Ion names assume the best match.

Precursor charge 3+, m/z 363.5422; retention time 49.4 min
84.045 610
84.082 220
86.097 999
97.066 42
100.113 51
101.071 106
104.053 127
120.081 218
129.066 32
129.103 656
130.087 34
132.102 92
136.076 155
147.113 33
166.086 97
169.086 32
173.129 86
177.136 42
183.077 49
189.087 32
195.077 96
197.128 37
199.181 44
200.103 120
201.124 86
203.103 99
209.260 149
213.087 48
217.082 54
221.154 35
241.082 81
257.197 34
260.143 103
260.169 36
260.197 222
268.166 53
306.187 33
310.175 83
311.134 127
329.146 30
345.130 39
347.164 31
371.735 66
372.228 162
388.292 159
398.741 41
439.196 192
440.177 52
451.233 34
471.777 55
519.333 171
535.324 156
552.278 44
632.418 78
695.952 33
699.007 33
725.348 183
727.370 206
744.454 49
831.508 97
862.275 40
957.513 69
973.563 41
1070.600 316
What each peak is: y1 = 132.102; y2 = 260.197; y3 = 388.292; y4 = 519.333; y4++ = 260.169; y5 = 632.418; y7 = 831.508; b3 = 329.146; b8 = 957.513; y6-NH3++ = 372.228; y8-H2O++ = 471.777; b2-NH3 = 241.082; b3-H2O = 311.134; b4-H2O = 439.196; b4-NH3 = 440.177; b5-H2O = 552.278; a1 = 101.071; imm(E-H2O) = 84.045; imm(K-NH3) = 84.082; imm(L/I) = 86.097; imm(M) = 104.053
Potential peptides:
  QEAQIMKKL: near certain, 99%
Mods: none
Chemical formula: C47H85N13O14S
Bonds covered: 7 of 8
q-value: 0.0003
Source protein: Tyrosine-protein kinase Yes (YES1, P07947)
Residues: 319-327
Taxon: Homo sapiens
Residues whose order the peaks leave open: Q1-E2

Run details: Organism(s): Homo sapiens. No protease was used to prepare these peptides. Spectra were acquired on orbitrap.